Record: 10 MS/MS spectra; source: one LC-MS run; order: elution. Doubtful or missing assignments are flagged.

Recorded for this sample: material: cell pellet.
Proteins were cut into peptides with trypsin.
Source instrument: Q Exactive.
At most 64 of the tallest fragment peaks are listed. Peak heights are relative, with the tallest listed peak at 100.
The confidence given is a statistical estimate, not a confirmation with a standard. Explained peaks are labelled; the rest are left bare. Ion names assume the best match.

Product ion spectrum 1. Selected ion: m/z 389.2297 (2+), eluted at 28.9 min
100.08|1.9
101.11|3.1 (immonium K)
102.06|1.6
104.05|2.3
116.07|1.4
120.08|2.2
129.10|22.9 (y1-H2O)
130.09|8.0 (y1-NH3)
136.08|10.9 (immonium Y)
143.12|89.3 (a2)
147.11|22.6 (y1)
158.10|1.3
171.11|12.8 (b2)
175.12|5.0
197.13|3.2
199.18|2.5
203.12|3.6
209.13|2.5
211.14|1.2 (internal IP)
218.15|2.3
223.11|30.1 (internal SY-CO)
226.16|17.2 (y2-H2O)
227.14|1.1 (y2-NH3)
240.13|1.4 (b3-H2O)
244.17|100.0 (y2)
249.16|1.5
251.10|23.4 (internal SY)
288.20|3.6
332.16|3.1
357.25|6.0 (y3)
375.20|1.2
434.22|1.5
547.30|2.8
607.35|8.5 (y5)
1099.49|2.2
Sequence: AVSYIPK [99%]
PTMs: none
Cleavages seen: 4 of 6
Observed mass: 776.445 Da
Order not fixed by the main ion series: A1-V2, S3-Y4

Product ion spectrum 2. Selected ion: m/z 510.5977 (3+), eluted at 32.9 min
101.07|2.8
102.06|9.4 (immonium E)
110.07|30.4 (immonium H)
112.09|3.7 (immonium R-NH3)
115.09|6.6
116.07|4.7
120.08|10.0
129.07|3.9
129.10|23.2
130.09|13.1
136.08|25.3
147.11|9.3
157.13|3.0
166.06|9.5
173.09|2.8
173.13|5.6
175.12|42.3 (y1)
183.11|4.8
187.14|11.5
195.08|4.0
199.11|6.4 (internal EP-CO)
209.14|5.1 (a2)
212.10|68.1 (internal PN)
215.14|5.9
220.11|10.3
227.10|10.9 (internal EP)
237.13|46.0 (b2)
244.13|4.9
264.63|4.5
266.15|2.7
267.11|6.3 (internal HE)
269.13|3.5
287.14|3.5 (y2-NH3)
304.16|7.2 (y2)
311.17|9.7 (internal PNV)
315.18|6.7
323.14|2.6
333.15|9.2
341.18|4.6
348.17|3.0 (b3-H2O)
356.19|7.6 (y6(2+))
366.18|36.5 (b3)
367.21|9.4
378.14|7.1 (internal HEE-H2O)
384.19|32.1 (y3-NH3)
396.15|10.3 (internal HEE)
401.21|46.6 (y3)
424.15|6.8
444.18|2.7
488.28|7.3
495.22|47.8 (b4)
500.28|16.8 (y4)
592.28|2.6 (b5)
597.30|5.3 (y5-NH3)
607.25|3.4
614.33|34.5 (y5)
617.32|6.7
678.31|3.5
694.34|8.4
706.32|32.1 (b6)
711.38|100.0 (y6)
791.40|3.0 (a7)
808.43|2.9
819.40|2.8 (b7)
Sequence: VHEEPNIPNVPER [99%]
PTMs: none
Cleavages seen: 11 of 12
Observed mass: 1528.771 Da
Order not fixed by the main ion series: V1-H2

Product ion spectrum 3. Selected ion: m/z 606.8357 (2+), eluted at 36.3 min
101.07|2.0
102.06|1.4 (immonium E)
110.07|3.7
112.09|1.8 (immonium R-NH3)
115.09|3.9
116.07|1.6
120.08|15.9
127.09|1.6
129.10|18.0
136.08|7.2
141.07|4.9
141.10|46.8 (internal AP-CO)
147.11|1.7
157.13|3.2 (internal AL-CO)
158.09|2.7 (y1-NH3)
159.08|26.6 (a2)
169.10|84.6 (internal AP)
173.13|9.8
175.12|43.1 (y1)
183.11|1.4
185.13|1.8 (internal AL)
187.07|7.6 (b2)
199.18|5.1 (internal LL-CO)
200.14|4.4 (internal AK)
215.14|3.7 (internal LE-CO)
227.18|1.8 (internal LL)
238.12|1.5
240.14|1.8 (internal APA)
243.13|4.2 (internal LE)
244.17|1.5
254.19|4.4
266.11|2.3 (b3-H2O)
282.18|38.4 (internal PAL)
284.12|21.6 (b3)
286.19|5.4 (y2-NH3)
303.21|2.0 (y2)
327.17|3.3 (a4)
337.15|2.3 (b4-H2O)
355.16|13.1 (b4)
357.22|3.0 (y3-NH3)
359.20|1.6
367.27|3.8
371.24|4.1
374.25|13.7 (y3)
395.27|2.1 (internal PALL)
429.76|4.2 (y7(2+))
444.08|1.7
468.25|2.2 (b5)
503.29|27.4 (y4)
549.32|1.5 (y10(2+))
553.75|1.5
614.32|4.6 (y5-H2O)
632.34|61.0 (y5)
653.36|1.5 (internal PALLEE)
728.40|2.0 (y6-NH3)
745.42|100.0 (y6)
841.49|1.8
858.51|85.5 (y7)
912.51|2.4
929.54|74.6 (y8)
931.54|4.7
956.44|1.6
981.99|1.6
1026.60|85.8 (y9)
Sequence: DAPALLEEAKR [99%]
PTMs: none
Cleavages seen: 10 of 10
Observed mass: 1211.657 Da
Order not fixed by the main ion series: none

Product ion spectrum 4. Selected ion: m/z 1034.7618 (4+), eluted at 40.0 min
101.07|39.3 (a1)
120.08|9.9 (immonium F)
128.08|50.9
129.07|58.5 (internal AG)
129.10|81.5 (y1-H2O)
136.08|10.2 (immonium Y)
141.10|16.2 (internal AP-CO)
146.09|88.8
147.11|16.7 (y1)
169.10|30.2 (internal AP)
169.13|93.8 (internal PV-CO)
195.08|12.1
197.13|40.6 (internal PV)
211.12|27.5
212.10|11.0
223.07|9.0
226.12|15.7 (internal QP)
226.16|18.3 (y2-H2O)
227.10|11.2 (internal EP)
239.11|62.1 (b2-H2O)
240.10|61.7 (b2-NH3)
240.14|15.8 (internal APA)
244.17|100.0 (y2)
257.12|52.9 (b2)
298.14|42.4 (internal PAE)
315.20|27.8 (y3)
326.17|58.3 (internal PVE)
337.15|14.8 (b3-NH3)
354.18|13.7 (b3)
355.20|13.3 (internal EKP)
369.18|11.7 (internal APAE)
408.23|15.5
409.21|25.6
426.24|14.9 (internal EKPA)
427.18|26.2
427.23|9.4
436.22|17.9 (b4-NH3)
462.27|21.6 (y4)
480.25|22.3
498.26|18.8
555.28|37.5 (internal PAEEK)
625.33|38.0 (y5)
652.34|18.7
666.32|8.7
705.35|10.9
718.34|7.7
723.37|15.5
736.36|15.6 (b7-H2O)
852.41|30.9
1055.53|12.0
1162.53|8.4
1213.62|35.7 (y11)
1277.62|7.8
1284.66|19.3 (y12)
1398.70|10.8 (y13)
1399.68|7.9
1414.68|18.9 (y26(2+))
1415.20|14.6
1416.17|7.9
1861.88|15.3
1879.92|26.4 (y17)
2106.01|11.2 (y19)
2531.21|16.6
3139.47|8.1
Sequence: QQPVETAPAEEKPAEPEKAPEPQQQNAGTETTVYFAPK [90%]
PTMs: none
Cleavages seen: 13 of 37
Observed mass: 4135.018 Da
Order not fixed by the main ion series: V4-K12, P13-A19, P20-E21, P22-Q25, G28-V33

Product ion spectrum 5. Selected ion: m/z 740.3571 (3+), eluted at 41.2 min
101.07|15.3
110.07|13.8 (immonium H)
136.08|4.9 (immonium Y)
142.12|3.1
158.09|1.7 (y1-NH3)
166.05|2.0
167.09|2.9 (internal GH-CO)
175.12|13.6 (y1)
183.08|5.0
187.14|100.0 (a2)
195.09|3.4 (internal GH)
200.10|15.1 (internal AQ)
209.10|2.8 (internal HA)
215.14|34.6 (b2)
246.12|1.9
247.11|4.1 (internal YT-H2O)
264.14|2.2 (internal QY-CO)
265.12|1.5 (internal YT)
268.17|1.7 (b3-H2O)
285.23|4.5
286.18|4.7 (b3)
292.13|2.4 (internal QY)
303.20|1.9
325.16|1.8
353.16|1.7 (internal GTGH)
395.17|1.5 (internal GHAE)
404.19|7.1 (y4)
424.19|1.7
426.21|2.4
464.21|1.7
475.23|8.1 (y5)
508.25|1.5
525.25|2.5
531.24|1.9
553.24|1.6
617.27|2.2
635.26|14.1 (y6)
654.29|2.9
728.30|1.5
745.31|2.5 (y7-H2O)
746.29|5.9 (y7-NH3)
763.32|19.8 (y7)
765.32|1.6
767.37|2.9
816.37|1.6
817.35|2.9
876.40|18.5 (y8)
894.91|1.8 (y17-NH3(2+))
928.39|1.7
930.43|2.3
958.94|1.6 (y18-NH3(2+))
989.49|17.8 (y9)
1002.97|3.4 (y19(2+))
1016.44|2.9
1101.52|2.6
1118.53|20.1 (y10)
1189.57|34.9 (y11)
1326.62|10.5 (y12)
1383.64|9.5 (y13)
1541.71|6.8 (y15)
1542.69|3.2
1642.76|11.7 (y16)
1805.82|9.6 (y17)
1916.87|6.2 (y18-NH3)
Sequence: TLAQYTGTGHAELIQC[+57.0215]AGGDR [99%]
PTMs: carbamidomethylation on C16
Cleavages seen: 16 of 20
Observed mass: 2218.049 Da
Order not fixed by the main ion series: T1-L2, G7-T8, G18-D20

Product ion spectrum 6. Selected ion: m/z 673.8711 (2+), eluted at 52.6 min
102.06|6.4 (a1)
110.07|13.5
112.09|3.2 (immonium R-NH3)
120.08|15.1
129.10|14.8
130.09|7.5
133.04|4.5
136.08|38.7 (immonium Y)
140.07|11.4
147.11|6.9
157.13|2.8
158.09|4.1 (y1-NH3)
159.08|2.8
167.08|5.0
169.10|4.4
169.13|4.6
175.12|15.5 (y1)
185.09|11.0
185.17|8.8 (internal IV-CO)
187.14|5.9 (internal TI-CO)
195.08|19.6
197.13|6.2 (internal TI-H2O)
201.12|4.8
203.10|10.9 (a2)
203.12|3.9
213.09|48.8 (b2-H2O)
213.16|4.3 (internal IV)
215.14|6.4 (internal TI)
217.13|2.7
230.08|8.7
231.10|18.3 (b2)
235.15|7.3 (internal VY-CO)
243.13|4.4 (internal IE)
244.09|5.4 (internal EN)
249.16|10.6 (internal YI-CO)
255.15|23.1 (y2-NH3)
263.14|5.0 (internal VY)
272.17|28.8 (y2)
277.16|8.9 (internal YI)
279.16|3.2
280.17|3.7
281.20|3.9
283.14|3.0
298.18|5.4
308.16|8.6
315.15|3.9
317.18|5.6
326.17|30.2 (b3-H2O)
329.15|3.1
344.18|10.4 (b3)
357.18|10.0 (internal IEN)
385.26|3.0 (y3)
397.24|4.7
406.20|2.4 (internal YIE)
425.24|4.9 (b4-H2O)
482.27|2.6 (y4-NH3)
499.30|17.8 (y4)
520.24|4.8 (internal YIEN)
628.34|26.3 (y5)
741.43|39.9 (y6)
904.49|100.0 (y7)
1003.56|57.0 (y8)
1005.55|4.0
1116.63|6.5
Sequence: ETIVYIENIPR [99%]
PTMs: none
Cleavages seen: 9 of 10
Observed mass: 1345.728 Da
Order not fixed by the main ion series: E1-T2

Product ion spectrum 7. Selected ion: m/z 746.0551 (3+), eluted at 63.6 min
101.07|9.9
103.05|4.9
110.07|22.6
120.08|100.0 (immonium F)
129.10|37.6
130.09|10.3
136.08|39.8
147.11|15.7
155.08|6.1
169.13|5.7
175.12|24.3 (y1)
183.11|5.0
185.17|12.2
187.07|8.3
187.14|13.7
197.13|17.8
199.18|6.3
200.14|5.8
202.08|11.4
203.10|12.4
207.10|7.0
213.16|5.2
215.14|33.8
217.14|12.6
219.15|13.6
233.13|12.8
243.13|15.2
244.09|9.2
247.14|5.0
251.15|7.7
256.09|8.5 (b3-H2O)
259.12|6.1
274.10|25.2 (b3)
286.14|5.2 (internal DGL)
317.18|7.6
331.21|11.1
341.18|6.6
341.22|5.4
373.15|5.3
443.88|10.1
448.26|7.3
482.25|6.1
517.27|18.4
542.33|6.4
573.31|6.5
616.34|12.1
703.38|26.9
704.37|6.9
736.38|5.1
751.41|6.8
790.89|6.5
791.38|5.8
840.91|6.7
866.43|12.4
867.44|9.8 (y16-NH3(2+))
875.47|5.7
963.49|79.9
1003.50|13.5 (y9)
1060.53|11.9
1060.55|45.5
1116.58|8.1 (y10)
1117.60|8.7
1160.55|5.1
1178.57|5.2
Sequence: GDTIVFTTDGLLEATNLKGDR [60%]
Observed mass: 2235.143 Da
Probably mixed in: ENFILHYNFPPYSVGEVGR, 3+, precursor 746.70. Ions: 244.09: b2, 331.21: y3, 517.27: y5, 616.34: y6, 703.38: y7, 963.49: y9, 1060.55: y10, 1178.57: b9

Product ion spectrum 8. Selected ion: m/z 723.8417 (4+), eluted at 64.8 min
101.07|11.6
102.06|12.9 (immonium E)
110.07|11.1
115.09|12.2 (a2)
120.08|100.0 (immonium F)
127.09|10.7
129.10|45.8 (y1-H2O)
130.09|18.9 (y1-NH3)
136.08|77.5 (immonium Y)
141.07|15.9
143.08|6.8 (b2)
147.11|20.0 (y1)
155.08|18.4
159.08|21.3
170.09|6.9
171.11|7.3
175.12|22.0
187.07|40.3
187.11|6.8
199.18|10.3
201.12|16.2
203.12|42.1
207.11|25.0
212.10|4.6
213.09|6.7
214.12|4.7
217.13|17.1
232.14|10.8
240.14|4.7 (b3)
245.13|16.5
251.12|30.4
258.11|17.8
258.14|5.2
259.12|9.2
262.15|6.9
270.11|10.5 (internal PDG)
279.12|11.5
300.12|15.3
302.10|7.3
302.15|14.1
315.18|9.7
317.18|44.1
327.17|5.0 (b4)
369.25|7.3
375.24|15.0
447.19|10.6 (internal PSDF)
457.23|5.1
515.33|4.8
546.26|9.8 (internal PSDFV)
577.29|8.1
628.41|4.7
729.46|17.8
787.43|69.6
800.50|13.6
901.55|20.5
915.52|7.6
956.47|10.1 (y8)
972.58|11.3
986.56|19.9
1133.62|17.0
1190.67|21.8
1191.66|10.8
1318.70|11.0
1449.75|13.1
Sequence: AAPSDFVWDGKNDTGEFVPDGIYTYK [60%]
Observed mass: 2891.338 Da
Probably mixed in: ADAYGPFMQGFAKPLSDLSR, 3+, precursor 724.36. Ions: 175.12: y1, 187.07: b2, 258.11: b3, 262.15: y2, 375.24: y3, 577.29: y5, 787.43: y7, 915.52: y8, 1449.75: y13

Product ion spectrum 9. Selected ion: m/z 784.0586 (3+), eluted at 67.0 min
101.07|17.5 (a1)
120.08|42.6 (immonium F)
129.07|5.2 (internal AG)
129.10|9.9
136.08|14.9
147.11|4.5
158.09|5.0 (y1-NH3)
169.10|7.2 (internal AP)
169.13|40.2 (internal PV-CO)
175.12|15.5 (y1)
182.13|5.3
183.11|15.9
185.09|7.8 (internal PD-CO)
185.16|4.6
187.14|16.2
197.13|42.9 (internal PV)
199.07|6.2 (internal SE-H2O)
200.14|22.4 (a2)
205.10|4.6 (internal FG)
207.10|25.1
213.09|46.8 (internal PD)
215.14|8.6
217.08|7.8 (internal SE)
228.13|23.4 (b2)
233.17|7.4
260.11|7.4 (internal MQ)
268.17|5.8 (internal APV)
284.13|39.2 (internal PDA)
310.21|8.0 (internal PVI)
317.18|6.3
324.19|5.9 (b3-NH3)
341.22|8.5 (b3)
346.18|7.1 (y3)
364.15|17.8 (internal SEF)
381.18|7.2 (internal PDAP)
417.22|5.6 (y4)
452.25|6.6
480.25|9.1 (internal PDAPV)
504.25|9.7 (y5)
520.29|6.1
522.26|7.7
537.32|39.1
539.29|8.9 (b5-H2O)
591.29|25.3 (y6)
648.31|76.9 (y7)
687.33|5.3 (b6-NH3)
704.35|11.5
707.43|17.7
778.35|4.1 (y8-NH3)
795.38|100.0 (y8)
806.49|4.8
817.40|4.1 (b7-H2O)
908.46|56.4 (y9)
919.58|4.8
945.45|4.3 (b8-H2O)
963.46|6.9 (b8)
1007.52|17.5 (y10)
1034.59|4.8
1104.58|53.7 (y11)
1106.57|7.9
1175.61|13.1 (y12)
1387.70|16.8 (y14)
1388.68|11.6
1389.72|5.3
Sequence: QVISEFMQPDAPVIFGSSAGNR [99%]
PTMs: none
Cleavages seen: 14 of 21
Observed mass: 2349.154 Da
Order not fixed by the main ion series: Q1-V2, S4-Q8, P9-D10, G20-N21

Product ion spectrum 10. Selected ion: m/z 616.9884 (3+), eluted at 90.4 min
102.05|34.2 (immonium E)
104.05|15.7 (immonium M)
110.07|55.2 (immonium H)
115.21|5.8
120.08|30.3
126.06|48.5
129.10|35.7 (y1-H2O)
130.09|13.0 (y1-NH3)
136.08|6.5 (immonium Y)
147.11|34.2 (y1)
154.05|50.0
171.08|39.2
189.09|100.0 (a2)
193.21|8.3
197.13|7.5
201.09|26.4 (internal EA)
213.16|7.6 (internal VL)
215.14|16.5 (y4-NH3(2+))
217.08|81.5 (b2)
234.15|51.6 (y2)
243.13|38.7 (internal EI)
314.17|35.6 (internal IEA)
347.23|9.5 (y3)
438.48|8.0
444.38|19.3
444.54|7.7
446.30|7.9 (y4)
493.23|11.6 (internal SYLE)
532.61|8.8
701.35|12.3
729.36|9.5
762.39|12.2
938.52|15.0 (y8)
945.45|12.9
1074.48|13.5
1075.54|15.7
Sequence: SEIEAMIHSYLEVLSK [90%]
PTMs: none
Cleavages seen: 6 of 15
Observed mass: 1847.943 Da
Order not fixed by the main ion series: S1-E2, I3-H8, S9-E12